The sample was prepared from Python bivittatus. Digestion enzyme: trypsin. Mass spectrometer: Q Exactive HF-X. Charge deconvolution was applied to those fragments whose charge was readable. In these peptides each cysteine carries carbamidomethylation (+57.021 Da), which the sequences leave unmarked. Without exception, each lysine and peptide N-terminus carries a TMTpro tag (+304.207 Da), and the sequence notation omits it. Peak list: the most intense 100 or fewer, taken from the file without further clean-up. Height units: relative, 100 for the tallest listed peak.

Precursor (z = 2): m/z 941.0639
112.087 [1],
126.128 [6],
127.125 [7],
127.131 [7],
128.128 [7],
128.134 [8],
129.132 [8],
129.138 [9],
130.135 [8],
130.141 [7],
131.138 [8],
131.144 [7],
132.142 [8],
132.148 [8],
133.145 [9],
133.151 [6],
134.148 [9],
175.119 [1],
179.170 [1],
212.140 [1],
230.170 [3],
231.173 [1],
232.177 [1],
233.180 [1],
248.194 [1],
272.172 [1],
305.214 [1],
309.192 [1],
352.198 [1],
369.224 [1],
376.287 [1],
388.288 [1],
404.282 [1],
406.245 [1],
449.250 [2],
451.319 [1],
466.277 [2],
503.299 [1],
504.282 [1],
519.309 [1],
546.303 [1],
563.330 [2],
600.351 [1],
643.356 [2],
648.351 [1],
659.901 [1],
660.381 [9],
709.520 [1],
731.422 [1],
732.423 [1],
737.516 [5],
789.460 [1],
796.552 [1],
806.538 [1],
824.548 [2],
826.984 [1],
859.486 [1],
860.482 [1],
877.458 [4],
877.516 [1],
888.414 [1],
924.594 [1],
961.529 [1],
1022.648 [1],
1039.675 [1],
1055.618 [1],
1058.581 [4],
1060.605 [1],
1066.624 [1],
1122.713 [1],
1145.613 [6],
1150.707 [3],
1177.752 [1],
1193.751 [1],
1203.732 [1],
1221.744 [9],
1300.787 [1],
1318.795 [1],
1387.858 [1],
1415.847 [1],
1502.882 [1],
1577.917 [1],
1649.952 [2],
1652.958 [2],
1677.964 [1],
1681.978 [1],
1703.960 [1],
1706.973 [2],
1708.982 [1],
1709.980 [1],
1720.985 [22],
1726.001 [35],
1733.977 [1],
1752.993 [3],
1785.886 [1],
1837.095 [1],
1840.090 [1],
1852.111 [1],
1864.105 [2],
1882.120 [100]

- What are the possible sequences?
  1) KSPTQAPPPPPR [99%]

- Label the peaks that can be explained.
  112.087 [imm R-NH3]; 126.128 [reporter]; 127.125 [reporter]; 127.131 [reporter]; 128.128 [reporter]; 128.134 [reporter]; 129.132 [reporter]; 129.138 [reporter]; 130.135 [reporter]; 130.141 [reporter]; 131.138 [reporter]; 131.144 [reporter]; 132.142 [reporter]; 132.148 [reporter]; 133.145 [reporter]; 133.151 [reporter]; 134.148 [reporter]; 175.119 [y1]; 272.172 [y2]; 305.214 [whole tag]; 352.198 [y3-NH3]; 369.224 [y3]; 449.250 [y4-NH3]; 466.277 [y4]; 546.303 [y5-NH3]; 563.330 [y5]; 643.356 [y6-NH3]; 659.901 [b7++]; 660.381 [y6]; 709.520 [a1]; 731.422 [y7]; 737.516 [b1]; 796.552 [a2]; 806.538 [b2-H2O]; 824.548 [b2]; 859.486 [y8]; 1022.648 [b4]; 1122.713 [a5]; 1150.707 [b5]; 1193.751 [a6]; 1203.732 [b6-H2O]; 1221.744 [b6]; 1300.787 [b7-H2O]; 1318.795 [b7]; 1387.858 [a8]; 1415.847 [b8]

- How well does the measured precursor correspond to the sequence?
  Theoretical m/z = 941.0637, thus error = +0.2 ppm.

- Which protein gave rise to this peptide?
  Sorbin and SH3 domain-containing protein 2 isoform X1 (SORBS2, A0A9F5MUI1), residues 81 to 92.

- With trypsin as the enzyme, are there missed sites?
  n = 1; after K1.

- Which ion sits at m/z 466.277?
  The signal at m/z 466.277 corresponds to y4, namely the last 4 residues (PPPR), charge 1+.